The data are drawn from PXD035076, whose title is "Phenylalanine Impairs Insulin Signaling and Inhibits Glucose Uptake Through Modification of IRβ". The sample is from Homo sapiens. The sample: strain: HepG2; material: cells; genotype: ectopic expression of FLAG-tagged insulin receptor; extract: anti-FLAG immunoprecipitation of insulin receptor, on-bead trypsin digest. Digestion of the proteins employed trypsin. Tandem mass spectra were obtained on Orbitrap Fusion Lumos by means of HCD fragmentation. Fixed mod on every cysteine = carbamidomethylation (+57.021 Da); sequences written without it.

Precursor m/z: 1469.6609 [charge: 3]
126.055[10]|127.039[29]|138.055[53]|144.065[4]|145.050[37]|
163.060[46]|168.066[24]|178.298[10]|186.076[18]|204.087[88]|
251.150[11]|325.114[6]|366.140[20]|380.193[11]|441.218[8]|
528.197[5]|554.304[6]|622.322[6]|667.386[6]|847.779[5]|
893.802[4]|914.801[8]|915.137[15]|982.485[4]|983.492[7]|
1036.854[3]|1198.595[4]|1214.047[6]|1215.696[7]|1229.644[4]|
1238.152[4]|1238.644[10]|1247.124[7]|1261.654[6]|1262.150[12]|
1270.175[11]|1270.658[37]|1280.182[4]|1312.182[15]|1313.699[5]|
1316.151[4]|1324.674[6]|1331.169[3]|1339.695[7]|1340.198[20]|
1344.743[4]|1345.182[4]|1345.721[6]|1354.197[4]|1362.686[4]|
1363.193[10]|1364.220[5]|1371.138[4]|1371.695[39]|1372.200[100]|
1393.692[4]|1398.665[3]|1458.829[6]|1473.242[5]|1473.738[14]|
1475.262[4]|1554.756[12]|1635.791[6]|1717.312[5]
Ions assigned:
ion	m/z
y_3	441.218
y_4	554.304
y_5	667.386
y_10	1215.696
y_11	1344.743
b_2	251.150
b_3	380.193
b_5	622.322
oxonium HexNAc fragment	138.055
oxonium HexNAc fragment	144.065
oxonium HexNAc-2H2O	168.066
oxonium HexNAc-H2O	186.076
oxonium HexNAc	204.087
oxonium HexHexNAc	366.140
oxonium Hex2HexNAc	528.197
Y1+++	914.801
Y2+++	982.485
Y0++	1270.175
Y1++	1371.695
Y2++	1473.242
Y1+++ M+1	915.137
Y1++ M+1	1372.200
Y2++ M+1	1473.738
Proposed peptide: LHELEN[+1866.6875]CSVIEGHLQILLM[+15.9949]FK isolated at M+1
Conf.: 0.90
PTMs: an N-glycan of composition HexNAc6Hex4 on N6 and oxidation on M19 | Elemental formula: C185H301N35O83S2 | Theoretical neutral mass: 4404.9850 Da | Share of listed intensity explained: 55% | Taxon: Homo sapiens | Stretches of unproven order: L1-H2, L4-E5, N6-I10, G12-I16, M19-K21